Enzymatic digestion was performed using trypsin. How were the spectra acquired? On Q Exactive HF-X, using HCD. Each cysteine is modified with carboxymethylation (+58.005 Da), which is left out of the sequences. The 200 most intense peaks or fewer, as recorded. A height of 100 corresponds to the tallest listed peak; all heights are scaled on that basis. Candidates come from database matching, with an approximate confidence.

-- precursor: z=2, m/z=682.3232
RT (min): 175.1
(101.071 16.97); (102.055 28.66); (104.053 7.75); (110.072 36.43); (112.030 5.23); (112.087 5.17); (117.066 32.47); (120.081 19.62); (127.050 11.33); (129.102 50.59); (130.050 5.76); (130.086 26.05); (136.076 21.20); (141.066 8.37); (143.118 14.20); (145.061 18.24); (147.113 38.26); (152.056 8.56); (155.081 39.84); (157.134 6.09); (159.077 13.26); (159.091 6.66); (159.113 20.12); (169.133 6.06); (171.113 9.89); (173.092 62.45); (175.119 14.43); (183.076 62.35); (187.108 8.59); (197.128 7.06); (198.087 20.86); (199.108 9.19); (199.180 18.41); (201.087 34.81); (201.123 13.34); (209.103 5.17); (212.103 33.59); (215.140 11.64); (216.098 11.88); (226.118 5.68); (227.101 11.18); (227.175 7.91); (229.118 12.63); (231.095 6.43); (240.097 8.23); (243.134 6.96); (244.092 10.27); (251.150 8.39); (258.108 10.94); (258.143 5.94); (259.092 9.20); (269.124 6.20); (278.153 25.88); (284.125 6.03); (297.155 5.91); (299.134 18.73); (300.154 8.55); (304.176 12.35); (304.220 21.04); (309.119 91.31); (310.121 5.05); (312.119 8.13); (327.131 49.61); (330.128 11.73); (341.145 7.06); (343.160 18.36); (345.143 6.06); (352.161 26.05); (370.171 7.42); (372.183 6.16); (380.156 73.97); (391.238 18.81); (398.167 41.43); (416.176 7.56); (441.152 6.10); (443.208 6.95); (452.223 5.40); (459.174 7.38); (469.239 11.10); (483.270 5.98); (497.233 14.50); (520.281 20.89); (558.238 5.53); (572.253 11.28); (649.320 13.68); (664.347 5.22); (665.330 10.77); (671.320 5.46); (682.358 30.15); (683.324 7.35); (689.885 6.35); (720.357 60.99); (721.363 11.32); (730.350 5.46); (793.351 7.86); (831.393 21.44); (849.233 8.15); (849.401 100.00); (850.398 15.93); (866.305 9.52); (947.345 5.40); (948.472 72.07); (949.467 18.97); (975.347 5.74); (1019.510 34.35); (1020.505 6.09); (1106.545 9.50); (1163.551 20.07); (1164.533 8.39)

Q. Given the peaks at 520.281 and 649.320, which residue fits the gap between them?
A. The match is glutamate (E): gap 129.039, residue mass 129.043.

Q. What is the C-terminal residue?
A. Residue: lysine (K).

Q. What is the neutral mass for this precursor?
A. 1362.632 Da, where the mass equals 2 times (m/z − 1.00728).

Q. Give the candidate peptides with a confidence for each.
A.
* EAGSAVEAEELMK [very strong]

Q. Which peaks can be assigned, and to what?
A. 102.055 [a1] | 104.053 [immonium M] | 117.066 [internal GS-28] | 127.050 [internal GS-18] | 129.102 [y1-18] | 130.086 [y1-17] | 141.066 [internal SA-18] | 143.118 [internal AV-28] | 145.061 [internal GS] | 147.113 [y1] | 159.077 [internal SA] | 171.113 [internal AV] | 173.092 [a2] | 183.076 [b2-18] | 198.087 [internal AGS-18] | 201.087 [b2] | 201.123 [internal VE-28] | 215.140 [internal EL-28] | 216.098 [internal AGS] | 229.118 [internal VE] | 240.097 [b3-18] | 243.134 [internal EL] | 258.108 [b3] | 258.143 [internal SAV] | 259.092 [internal EE] | 278.153 [y2] | 300.154 [internal AVE] | 312.119 [internal EAE-18] | 327.131 [b4-18] | 330.128 [internal EAE] | 345.143 [b4] | 391.238 [y3] | 398.167 [b5-18] | 416.176 [b5] | 459.174 [internal EAEE] | 497.233 [b6-18] | 520.281 [y4] | 649.320 [y5] | 720.357 [y6] | 721.363 [y6 13C] | 831.393 [y7-18] | 849.401 [y7] | 850.398 [y7 13C] | 948.472 [y8] | 949.467 [y8 13C] | 1019.510 [y9] | 1020.505 [y9 13C] | 1106.545 [y10] | 1163.551 [y11]

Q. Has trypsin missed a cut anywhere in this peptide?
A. None.

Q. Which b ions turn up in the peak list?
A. b2, b3, b4 and b5.

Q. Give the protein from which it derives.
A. Chondroitin sulfate proteoglycan 5 isoform 3 (CSPG5, A0A8J8XFY3, Callithrix jacchus), residues 35 to 47.

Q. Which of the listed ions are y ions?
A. y1, y2, y3, y4, y5, y6, y7, y8, y9, y10 and y11.